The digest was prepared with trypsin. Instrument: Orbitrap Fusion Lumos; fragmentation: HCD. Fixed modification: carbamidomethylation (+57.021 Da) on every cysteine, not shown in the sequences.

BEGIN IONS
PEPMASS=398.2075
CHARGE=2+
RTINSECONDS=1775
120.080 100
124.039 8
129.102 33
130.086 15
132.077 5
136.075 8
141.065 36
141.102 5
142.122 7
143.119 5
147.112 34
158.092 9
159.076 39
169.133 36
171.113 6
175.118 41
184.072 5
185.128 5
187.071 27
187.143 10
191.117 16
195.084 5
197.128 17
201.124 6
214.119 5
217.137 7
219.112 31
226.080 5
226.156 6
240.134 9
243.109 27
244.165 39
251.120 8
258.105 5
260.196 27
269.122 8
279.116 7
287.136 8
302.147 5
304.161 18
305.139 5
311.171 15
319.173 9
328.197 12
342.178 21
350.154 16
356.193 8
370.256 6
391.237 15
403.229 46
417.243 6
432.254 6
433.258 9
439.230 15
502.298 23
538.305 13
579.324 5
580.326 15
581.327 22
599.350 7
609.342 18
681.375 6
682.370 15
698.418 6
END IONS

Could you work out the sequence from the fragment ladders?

Precursor neutral mass is 794.400 Da (m/z 398.2075, charge state 2+).

y ions read from the C-terminal end; the starting point is water plus a proton (19.018):
y1 147.112: +128.094 = K
y2 260.196: +113.084 = L/I
y3 391.237: +131.041 = M
y4 538.305: +147.068 = F
y5 609.342: +71.037 = A
Spacing between the final y ion and MH+: 186.07 = a gap that could be W, or A + D, or E + G

b ladder (N-terminus first), start = proton (1.007):
b ion 187.071: +186.064 = a gap that could be W, or A + D, or E + G
b ion 258.105: +71.034 = A

Together the steps give {186.064}AFMLK, with each open stretch written as its mass. I and L are not distinguished.

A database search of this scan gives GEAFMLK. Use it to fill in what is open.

186.064 = GE (calculated 186.064)
The whole peptide comes to 794.400 Da, against 794.400 measured.

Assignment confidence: high, 99%
Assigned peaks:
* 120.08 = immonium F
* 129.10 = y1-H2O
* 130.09 = y1-NH3
* 147.11 = y1
* 159.08 = a2
* 187.07 = b2
* 258.11 = b3
* 260.20 = y2
* 350.15 = internal AFM
* 391.24 = y3
* 538.31 = y4
* 609.34 = y5